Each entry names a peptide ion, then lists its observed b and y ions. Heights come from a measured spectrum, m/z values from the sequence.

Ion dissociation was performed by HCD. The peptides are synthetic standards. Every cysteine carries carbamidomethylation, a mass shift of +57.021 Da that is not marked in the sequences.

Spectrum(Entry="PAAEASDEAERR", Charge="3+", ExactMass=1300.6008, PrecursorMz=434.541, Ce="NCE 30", peaks=[
    (166.11, 36, "y2++"),
    (169.10, 128, "b2+"),
    (175.12, 79, "y1+"),
    (240.13, 39, "b3+"),
    (266.15, 27, "y4++"),
    (330.67, 197, "y5++"),
    (331.22, 54, "y2+"),
    (431.70, 22, "y7++"),
    (467.22, 168, "y8++"),
    (531.74, 130, "y9++"),
    (567.26, 705, "y10++"),
    (602.78, 999, "y11++")
])

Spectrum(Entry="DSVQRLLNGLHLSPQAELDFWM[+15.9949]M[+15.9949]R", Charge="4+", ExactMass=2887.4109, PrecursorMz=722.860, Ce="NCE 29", peaks=[
    (175.12, 80, "y1+"),
    (203.07, 22, "b2+"),
    (322.15, 83, "y2+"),
    (328.14, 95, "y4++"),
    (401.67, 183, "y5++"),
    (406.73, 21, "b7++"),
    (459.19, 27, "y6++"),
    (469.19, 254, "y3+"),
    (515.73, 72, "y7++"),
    (553.64, 70, "b15+++"),
    (577.32, 90, "b16+++"),
    (617.34, 91, "b11++"),
    (655.27, 519, "y4+"),
    (673.88, 88, "b12++"),
    (696.37, 49, "b19+++"),
    (699.38, 48, "b6+"),
    (717.40, 494, "b13++"),
    (745.39, 34, "b20+++"),
    (765.92, 58, "b14++"),
    (802.34, 328, "y5+"),
    (807.42, 28, "b21+++"),
    (812.46, 38, "b7+"),
    (829.95, 787, "b15++"),
    (856.43, 34, "b22+++"),
    (865.47, 646, "b16++"),
    (917.36, 502, "y6+"),
    (929.99, 999, "b17++"),
    (953.45, 40, "y15++"),
    (983.53, 50, "b9+"),
    (986.53, 118, "b18++"),
    (1030.45, 149, "y7+"),
    (1044.05, 342, "b19++"),
    (1096.61, 67, "b10+"),
    (1117.58, 79, "b20++"),
    (1159.49, 35, "y8+"),
    (1230.53, 23, "y9+"),
    (1233.67, 32, "b11+"),
    (1346.75, 57, "b12+"),
    (1433.79, 77, "b13+")
])

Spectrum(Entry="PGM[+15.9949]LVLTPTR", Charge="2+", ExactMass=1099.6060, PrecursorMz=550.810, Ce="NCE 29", peaks=[
    (155.08, 149, "b2+"),
    (175.12, 79, "y1+"),
    (302.12, 517, "b3+"),
    (373.22, 273, "y3+"),
    (415.20, 407, "b4+"),
    (473.77, 56, "y8++"),
    (474.27, 442, "y4+"),
    (514.27, 263, "b5+"),
    (587.35, 999, "y5+"),
    (627.35, 95, "b6+"),
    (686.42, 669, "y6+"),
    (728.40, 55, "b7+"),
    (799.50, 457, "y7+"),
    (946.54, 95, "y8+"),
    (1003.56, 273, "y9+")
])

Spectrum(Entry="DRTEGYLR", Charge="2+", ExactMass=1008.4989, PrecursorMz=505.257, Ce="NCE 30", peaks=[
    (175.12, 239, "y1+"),
    (272.14, 28, "b2+"),
    (447.74, 999, "y7++"),
    (502.23, 72, "b4+"),
    (508.29, 114, "y4+"),
    (559.25, 29, "b5+"),
    (637.33, 73, "y5+"),
    (722.31, 123, "b6+"),
    (738.38, 145, "y6+"),
    (835.39, 115, "b7+")
])

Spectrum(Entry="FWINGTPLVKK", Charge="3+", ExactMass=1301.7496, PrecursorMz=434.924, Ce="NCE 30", peaks=[
    (147.11, 348, "y1+"),
    (275.21, 313, "y2+"),
    (292.71, 690, "y5++"),
    (334.15, 638, "b2+"),
    (374.28, 248, "y3+"),
    (428.77, 107, "y8++"),
    (447.24, 85, "b3+"),
    (485.31, 110, "y9++"),
    (487.36, 185, "y4+"),
    (578.35, 75, "y10++"),
    (584.41, 999, "y5+"),
    (618.30, 89, "b5+"),
    (742.48, 213, "y7+"),
    (856.53, 330, "y8+")
])

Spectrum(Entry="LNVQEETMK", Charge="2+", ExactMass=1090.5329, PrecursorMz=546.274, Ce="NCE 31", peaks=[
    (147.11, 123, "y1+"),
    (228.13, 977, "b2+"),
    (278.15, 73, "y2+"),
    (327.20, 159, "b3+"),
    (379.20, 161, "y3+"),
    (383.18, 20, "y6++"),
    (432.71, 69, "y7++"),
    (508.24, 159, "y4+"),
    (637.29, 538, "y5+"),
    (765.34, 639, "y6+"),
    (864.41, 999, "y7+"),
    (978.46, 434, "y8+")
])